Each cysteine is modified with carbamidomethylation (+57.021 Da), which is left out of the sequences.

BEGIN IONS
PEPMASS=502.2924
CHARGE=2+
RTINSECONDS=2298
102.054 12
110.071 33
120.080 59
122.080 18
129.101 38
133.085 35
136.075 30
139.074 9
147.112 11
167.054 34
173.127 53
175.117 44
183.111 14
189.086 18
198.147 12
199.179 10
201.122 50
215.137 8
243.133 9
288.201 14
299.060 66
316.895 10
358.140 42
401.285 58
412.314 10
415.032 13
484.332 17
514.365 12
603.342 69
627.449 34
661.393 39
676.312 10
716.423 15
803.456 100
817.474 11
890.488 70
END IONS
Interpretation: LSSLSDLLR
Confidence: high, 99%
Also possible: n/a
Mods: none; Molecular formula: C43H78N12O15; Monoisotopic mass: 1002.5710 Da; Precursor mass error: -0.7 ppm; Explained intensity: 45%; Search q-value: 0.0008; Order taken from the database: S5-D6
What each peak is: 803.456 = y7, 890.488 = y8, 603.342 = y5, 401.285 = y3, 173.127 = a2, 201.122 = b2, 175.117 = y1, 716.423 = y6, 288.201 = y2, 183.111 = b2-H2O

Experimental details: Organism: Vibrio cholerae O1 biovar El Tor str. N16961. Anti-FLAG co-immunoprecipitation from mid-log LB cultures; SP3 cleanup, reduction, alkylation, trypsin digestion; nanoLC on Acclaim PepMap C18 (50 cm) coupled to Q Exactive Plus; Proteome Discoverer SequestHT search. Experimental condition: material: cell lysate immunoprecipitate; genotype: wild type with SPA-tagged vcdP over-expression plasmid; treatment: anti-FLAG pull-down; medium: LB; time: mid-log phase. Cleaved with trypsin. Run on Q Exactive Plus, fragmented with HCD.